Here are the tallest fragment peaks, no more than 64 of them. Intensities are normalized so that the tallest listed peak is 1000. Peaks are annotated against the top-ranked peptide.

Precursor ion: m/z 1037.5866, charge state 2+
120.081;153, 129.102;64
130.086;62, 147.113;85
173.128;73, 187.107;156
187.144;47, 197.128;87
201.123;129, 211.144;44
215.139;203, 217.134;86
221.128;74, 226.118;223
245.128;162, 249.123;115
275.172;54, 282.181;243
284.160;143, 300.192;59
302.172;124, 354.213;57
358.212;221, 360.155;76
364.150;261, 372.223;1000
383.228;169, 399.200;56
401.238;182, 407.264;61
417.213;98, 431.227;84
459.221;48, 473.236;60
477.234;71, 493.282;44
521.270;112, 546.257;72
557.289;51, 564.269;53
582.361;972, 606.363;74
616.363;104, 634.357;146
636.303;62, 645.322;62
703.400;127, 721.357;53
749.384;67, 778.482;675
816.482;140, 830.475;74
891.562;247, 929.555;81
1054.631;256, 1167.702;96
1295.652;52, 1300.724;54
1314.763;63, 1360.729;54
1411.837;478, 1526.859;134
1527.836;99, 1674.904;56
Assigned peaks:
mz,ion
120.081,Imm-F
129.102,y1-18
130.086,y1-17
147.113,y1
173.128,int SI-28
187.107,b2
187.144,int IT-28
197.128,int PV
201.123,int SI
211.144,int LP
215.139,int IT
217.134,int PF-28
221.128,int TF-28
226.118,int PQ
245.128,int PF
249.123,int TF
275.172,y2
282.181,b3-18
284.160,int SIT-18
300.192,b3
302.172,int SIT
354.213,y3-18
358.212,int PFL
360.155,int FDP
364.150,int TFD
372.223,y3
383.228,b4-18
401.238,b4
407.264,int LPVP
473.236,int DPFL
477.234,int ITFD
582.361,y5
634.357,int PFLYL
645.322,b6-18
778.482,y7
891.562,y8
1054.631,y9
1167.702,y10
1411.837,y12
1526.859,y13
Leading candidate: VSITFDPFLYLPVPLPQK
Posterior probability: 99%
Alternative assignments: none close
Mods: none
Formula: C103H156N20O25
Mass error: +1.7 ppm
From protein: Ubiquitin carboxyl-terminal hydrolase 19 (USP19, O94966)
Protein positions: 662-679
Taxon: Homo sapiens
Precursor neutral mass: 2073.159 Da
Residues the ladder does not order: V1-S2, P7-F8, P12-V13, P14-L15

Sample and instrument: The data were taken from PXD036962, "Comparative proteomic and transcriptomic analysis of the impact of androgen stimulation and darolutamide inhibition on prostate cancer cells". Species of origin: Homo sapiens. Recorded for this sample: strain: VCaP; material: prostate cancer cell line. Protease: trypsin. Precursors were fragmented using HCD; instrument: Q Exactive Plus.